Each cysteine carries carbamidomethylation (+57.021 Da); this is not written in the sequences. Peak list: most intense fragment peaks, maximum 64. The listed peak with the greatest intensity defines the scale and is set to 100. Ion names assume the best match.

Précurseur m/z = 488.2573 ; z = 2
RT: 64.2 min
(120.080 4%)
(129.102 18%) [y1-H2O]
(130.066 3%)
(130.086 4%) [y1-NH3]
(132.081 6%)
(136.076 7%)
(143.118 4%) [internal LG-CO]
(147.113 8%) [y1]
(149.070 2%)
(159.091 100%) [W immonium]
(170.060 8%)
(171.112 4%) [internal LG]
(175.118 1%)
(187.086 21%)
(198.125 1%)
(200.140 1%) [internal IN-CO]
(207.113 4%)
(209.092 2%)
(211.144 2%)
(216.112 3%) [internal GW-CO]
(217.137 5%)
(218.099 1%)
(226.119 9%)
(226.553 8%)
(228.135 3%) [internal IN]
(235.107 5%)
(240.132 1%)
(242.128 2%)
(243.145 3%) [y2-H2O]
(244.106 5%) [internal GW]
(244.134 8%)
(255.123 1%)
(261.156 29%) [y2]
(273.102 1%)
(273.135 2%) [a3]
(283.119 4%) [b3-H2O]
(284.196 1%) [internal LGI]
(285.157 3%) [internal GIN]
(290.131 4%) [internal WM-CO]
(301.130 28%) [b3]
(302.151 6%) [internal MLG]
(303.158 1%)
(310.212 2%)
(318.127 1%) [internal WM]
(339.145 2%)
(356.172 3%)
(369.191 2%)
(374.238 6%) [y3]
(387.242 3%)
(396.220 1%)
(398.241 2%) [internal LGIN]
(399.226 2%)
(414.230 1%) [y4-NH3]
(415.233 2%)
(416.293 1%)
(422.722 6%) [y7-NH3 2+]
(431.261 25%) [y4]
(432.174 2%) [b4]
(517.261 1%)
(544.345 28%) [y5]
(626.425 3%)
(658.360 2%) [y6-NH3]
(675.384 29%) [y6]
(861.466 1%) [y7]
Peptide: GGWMLGINK
Posterior probability: 99%
Explained intensity: 72%
Cleavages seen: 7 of 8
Protein: Carbohydrate ABC transporter substrate-binding protein, CUT1 family (Ferpe_0504, H9UAU9)
Taxon: Fervidobacterium pennivorans
Measured neutral mass: 974.500 Da
Order not fixed by the main ion series: none

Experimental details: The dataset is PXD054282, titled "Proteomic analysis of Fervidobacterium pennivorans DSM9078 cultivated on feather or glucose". Source species: Fervidobacterium pennivorans DSM 9078. Conditions of this sample: strain: DSM 9078; genome: CP003260. Digest: trypsin. Data were collected on Orbitrap Exploris 480.